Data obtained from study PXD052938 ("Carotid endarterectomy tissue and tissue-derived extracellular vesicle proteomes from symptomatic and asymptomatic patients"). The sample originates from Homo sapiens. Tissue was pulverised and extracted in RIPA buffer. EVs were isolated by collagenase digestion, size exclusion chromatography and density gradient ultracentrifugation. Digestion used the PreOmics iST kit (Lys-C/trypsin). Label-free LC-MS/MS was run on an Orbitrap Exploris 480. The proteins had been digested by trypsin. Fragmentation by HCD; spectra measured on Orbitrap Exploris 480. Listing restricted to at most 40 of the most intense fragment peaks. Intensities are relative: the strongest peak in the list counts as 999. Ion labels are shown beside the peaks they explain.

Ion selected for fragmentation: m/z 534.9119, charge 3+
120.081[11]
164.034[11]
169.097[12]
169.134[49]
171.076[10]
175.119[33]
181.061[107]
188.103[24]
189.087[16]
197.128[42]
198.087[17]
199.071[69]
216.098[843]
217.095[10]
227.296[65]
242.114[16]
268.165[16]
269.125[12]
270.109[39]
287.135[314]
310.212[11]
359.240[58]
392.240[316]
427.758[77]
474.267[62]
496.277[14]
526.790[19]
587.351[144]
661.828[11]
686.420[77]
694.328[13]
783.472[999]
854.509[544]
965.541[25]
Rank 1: unassigned